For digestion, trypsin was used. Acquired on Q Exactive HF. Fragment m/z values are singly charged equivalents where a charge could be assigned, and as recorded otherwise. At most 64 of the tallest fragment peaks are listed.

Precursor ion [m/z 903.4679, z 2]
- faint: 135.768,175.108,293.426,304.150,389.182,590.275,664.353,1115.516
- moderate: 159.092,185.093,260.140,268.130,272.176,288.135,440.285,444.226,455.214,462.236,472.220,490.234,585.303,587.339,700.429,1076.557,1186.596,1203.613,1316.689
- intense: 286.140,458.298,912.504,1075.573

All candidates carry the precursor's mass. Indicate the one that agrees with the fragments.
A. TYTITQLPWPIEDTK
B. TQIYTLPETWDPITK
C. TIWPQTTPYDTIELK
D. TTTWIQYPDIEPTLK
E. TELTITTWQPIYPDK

Option D: TTTWIQYPDIEPTLK. b and y ions with a match: 1 for A, 1 for B, 0 for C, 9 for D and 0 for E.

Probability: 99%
Interpreted peaks: 159.092 (W immonium), 175.108 (a2), 185.093 (b2-H2O), 260.140 (internal TW-CO), 286.140 (b3-H2O), 288.135 (internal TW), 304.150 (b3), 389.182 (internal TTW), 440.285 (y4-H2O), 455.214 (internal PDIE), 458.298 (y4), 462.236 (a4), 472.220 (b4-H2O), 490.234 (b4), 585.303 (b5-H2O), 587.339 (y5), 700.429 (y6), 912.504 (y8), 1075.573 (y9), 1186.596 (y10-NH3), 1203.613 (y10), 1316.689 (y11)